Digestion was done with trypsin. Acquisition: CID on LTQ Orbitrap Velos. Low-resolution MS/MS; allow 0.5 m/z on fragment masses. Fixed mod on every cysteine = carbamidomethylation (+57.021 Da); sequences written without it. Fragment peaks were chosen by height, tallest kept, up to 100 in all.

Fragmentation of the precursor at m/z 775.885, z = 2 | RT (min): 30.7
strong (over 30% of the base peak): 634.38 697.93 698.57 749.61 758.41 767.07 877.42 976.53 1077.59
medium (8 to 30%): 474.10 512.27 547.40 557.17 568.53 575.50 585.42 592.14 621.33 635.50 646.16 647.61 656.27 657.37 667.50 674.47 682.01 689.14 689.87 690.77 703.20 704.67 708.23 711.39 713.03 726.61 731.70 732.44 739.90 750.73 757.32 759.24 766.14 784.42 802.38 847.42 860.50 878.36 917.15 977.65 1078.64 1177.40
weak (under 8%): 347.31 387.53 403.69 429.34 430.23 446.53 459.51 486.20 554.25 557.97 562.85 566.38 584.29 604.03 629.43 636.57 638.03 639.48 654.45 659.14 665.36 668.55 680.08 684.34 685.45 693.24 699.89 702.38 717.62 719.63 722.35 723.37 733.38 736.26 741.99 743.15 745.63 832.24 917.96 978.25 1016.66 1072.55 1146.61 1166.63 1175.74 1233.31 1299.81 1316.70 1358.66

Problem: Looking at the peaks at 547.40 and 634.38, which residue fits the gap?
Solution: The step is 86.98; serine (S) has residue mass 87.03 and matches it.

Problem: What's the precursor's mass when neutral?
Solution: Using (m/z − 1.00728) × 2, the mass is 1549.755 Da.

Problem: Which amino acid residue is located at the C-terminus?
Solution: R (arginine).

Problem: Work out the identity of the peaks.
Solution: y12^2+ = 697.93, y7 = 877.42, parent-H2O^2+ = 767.07, y9 = 1077.59, y8 = 976.53, y5 = 634.38, y13^2+ = 726.61, b7 = 674.47, y9 isotope = 1078.64, y8 isotope = 977.65, y7 isotope = 878.36, b8 = 802.38, y5 isotope = 635.50, b8-H2O = 784.42, y4 = 547.40, y6-NH3 = 732.44, b13-H2O = 1358.66, b11-H2O = 1146.61

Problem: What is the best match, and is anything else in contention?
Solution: VGPGYTVQDSCIVR
Confidence: confident, 99%

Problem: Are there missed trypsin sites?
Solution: Zero missed sites.

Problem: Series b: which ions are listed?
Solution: b7 and b8.

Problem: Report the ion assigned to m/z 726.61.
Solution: m/z 726.61, ion y13^2+, the last 13 residues (GPGYTVQDSCIVR), charge 2+.